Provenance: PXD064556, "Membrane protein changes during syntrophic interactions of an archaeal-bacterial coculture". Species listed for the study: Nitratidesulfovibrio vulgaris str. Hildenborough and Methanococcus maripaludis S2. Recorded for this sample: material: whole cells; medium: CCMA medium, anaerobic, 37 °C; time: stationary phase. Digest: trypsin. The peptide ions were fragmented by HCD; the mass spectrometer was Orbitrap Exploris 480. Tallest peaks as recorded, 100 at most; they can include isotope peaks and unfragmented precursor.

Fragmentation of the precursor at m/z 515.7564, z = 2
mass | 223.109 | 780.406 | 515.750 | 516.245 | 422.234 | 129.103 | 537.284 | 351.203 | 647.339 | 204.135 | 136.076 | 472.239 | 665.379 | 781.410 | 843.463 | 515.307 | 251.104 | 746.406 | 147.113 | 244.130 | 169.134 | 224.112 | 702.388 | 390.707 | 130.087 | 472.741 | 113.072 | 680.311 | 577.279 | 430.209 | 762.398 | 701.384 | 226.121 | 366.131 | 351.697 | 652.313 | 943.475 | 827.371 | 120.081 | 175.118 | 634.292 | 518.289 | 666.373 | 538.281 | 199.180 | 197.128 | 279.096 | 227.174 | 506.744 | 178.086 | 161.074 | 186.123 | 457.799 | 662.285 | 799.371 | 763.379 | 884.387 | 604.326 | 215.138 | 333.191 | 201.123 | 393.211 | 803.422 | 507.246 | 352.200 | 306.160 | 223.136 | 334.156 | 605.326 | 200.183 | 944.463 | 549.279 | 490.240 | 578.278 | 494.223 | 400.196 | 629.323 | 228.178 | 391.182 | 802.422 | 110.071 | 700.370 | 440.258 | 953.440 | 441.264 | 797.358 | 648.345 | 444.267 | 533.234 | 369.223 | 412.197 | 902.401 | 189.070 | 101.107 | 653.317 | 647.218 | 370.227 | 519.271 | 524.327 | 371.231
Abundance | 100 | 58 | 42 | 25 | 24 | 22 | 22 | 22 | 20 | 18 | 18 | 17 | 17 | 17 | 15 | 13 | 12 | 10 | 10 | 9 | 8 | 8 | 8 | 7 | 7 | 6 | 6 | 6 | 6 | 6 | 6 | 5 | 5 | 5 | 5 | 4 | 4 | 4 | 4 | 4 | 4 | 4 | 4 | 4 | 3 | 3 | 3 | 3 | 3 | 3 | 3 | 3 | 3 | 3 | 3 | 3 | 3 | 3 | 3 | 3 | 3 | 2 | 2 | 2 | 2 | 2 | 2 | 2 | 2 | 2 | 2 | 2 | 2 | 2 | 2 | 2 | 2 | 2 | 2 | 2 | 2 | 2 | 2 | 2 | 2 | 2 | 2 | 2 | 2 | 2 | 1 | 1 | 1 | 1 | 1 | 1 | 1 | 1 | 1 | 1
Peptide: SYDKWFGK
Estimated probability: 99%
Also possible: none in contention
Modified residues: none
Molecular formula: C50H67N11O13
From protein: Amino acid ABC transporter, periplasmic amino acid-binding protein (DVU_2342, Q729K8)
Protein's organism: Nitratidesulfovibrio vulgaris
Observed mass: 1029.498 Da
Order taken from the database: none
Fragment assignments: {"101.107": "imm. K", "120.081": "imm. F", "129.103": "y1-H2O", "130.087": "y1-NH3", "136.076": "imm. Y", "147.113": "y1", "186.123": "y2-H2O", "204.135": "y2", "223.109": "a2", "224.112": "a2 13C", "244.130": "internal-DK", "251.104": "b2", "279.096": "internal-YD", "306.160": "internal-WF-CO", "333.191": "y5++", "334.156": "internal-WF", "351.203": "y3", "366.131": "b3", "390.707": "y6++", "430.209": "internal-DKW", "472.239": "y7++", "472.741": "y7++ 13C", "494.223": "b4", "506.744": "parent-H2O++", "507.246": "parent-H2O++ 13C", "519.271": "y4-H2O", "537.284": "y4", "577.279": "internal-DKWF", "578.278": "internal-DKWF 13C", "652.313": "a5", "653.317": "a5 13C", "665.379": "y5", "680.311": "b5", "762.398": "y6-H2O", "763.379": "y6-NH3", "780.406": "y6", "781.410": "y6 13C", "827.371": "b6", "884.387": "b7", "943.475": "y7"}